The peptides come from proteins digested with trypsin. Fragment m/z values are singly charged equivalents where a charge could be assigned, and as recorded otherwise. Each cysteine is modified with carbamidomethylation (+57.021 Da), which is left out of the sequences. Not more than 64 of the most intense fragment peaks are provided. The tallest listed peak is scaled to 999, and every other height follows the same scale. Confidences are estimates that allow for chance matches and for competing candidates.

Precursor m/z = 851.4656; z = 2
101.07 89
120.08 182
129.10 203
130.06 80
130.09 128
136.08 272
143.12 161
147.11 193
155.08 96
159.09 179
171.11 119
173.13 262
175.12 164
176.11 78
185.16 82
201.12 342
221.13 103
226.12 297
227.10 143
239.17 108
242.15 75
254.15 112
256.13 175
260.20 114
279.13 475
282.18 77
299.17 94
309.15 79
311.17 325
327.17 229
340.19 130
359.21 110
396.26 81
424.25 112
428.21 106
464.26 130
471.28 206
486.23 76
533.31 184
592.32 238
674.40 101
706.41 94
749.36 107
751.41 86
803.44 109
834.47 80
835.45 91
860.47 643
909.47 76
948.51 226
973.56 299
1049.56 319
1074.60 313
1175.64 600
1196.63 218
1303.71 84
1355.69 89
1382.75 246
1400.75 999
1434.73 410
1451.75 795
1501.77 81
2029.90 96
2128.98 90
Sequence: TVTPQTTLGEAALLMR
Chance of being right: 99%
Modifications: none
Theoretical neutral mass: 1700.9131 Da
Error: +2.1 ppm
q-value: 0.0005
Precursor neutral mass: 1700.917 Da
Stretches of unproven order: T1-V2, A11-M15
What each peak is: y13 = 1400.75, y8 = 860.47, y11 = 1175.64, b2 = 201.12, y10 = 1074.60, y9 = 973.56, a2 = 173.13, y13-H2O = 1382.75, internal TPQ = 327.17, y1 = 175.12, y7 = 803.44, internal TPQT = 428.21, y6 = 674.40, immonium Q = 101.07, y14 2+ = 751.41, y12 = 1303.71, internal TPQ-H2O = 309.15